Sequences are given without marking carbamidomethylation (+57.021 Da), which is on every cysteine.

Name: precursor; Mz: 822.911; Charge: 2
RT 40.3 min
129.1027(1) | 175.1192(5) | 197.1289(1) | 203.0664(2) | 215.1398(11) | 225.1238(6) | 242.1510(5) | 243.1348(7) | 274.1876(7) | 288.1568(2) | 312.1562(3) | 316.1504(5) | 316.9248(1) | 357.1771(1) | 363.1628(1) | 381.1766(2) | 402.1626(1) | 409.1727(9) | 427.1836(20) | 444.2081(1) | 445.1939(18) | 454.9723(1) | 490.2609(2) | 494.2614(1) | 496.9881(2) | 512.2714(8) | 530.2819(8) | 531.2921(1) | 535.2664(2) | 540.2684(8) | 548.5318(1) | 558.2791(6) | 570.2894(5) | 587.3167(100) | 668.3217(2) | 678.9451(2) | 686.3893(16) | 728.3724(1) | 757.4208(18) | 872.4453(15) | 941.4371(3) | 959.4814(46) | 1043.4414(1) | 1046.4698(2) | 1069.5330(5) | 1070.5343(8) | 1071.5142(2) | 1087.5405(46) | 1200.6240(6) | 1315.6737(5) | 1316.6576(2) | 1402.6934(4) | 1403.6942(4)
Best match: ELSDIQSDAVPSEVR
Assignment confidence: 0.99
Could also be: none
Formula: C68H113N19O28; Explained intensity: 87%; Bond coverage: 11 of 14; Protein: Dual specificity calcium/calmodulin-dependent 3',5'-cyclic nucleotide phosphodiesterase 1C (PDE1C, Q14123); Location: 89-103; Species: Homo sapiens; Order taken from the database: E1-L2, S3-D4, S12-E13
Peak identities: [(175.1192, "y1"), (274.1876, "y2"), (490.2609, "y4"), (587.3167, "y5"), (686.3893, "y6"), (757.4208, "y7"), (872.4453, "y8"), (959.4814, "y9"), (1087.5405, "y10"), (1200.6240, "y11"), (1402.6934, "y13"), (243.1348, "b2"), (445.1939, "b4"), (558.2791, "b5"), (570.2894, "y5-17"), (1069.5330, "y10-18"), (535.2664, "y10-18^2"), (225.1238, "b2-18"), (312.1562, "b3-18"), (427.1836, "b4-18"), (540.2684, "b5-18"), (668.3217, "b6-18"), (215.1398, "a2"), (530.2819, "a5"), (197.1289, "int VP"), (203.0664, "int SD"), (242.1510, "int IQ"), (316.1504, "int LSD"), (357.1771, "int DIQ"), (402.1626, "int QSDA"), (444.2081, "int SDIQ"), (1403.6942, "y13 iso1")]

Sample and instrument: Taxon: Homo sapiens. Fragmentation | HCD.